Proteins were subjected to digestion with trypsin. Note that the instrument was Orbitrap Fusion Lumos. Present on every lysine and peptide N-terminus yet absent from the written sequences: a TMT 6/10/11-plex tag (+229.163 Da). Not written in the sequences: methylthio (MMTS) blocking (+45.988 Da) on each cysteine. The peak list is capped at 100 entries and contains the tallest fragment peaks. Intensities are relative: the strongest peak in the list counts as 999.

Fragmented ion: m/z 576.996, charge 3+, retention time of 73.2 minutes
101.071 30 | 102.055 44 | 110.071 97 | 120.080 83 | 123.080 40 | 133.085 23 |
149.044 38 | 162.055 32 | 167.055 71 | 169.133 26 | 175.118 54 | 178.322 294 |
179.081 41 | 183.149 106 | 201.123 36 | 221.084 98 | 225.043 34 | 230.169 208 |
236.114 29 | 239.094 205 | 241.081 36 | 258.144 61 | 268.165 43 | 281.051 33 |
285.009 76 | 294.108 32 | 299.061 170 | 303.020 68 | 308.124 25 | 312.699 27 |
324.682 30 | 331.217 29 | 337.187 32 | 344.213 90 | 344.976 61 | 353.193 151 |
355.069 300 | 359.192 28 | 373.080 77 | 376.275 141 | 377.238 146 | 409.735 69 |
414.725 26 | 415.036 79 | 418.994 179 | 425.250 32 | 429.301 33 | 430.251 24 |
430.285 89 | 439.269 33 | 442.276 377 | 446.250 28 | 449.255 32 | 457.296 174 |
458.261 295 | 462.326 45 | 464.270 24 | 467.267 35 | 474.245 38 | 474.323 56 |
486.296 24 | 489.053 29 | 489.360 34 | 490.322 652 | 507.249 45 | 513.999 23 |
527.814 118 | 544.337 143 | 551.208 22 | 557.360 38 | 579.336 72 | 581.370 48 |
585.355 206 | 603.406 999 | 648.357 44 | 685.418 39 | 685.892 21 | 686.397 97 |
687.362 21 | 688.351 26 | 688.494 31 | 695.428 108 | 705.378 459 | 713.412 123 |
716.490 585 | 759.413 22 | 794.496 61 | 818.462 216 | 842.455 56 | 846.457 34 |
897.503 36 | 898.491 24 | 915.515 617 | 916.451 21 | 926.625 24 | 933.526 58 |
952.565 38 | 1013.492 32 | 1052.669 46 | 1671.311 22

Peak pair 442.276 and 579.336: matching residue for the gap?
It works out to 137.060, which fits histidine (H) (residue mass 137.059).

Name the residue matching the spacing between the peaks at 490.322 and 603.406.
Gap of 113.084 observed, consistent with residue mass 113.084 for leucine or isoleucine (L/I).

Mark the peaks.
y1 +R at 175.118, y4 +PVA at 442.276, y5 +H at 579.336, y9 at 1013.492, y9^2 at 507.249, b1 +F at 377.238, b2 +L at 490.322, b3 +I at 603.406, b4 +I at 716.490, b6 +PL at 926.625, y4-NH3 at 425.250, y6-H3PO4 at 648.357, y6-H3PO4^2 at 324.682, y7-H3PO4 at 705.378, y7-H3PO4^2 at 353.193, y8-H3PO4 at 818.462, y8-H3PO4^2 at 409.735, y9-H3PO4 at 915.515, y9-H3PO4^2 at 458.261, b8-H3PO4 at 1052.669, a2 at 462.326, a4 at 688.494, prec-H3PO4^3 at 544.337, PLG internal at 268.165, imm(H) at 110.071, imm(F) at 120.080, tag ion at 230.169

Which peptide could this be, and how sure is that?
FLIIPLGS[+79.9663]HPVAR
Match probability: 99%

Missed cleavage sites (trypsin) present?
No site was missed.

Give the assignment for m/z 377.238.
mz=377.238; ion=b1; description=the first residue (F), charge 1+

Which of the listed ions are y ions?
y1, y4, y5 and y9.